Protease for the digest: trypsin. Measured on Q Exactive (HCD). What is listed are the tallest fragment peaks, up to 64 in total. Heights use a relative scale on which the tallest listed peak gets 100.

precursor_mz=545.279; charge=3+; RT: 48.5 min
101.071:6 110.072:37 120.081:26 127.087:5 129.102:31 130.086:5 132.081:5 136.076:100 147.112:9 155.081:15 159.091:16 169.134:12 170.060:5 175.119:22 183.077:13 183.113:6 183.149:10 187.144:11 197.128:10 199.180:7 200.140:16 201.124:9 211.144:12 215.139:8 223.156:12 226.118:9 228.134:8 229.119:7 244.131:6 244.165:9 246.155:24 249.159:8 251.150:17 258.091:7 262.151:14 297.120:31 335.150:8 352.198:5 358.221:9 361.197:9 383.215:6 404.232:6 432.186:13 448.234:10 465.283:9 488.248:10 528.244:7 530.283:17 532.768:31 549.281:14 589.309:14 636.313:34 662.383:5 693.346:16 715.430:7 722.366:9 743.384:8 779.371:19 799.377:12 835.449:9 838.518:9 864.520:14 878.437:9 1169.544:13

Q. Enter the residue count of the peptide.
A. Residues: 13.

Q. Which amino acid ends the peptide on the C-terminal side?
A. The residue is arginine (R).

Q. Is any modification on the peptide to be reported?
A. Yes. To report: carbamidomethylation on C6 and carbamidomethylation on C12.

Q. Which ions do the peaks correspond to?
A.
175.119 → y1
335.150 → y2
448.234 → y3
549.281 → y4
636.313 → y5
799.377 → y6
1169.544 → y9
215.139 → b2
465.283 → b4
722.366 → b6
835.449 → b7
197.128 → b2-H2O
187.144 → a2
352.198 → internal TLH
110.072 → Imm-H
136.076 → Imm-Y

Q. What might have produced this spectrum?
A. LTLHPC(+57.02)LYSTLC(+57.02)R - secure

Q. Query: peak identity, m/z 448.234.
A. The ion observed at m/z 448.234 is y3. It represents the last 3 residues (LCR), charge 1+.

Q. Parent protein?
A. Laminin subunit alpha 5 (LAMA5, A0ABI7WF80), residues 1140 to 1152.

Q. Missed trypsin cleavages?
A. Zero missed sites.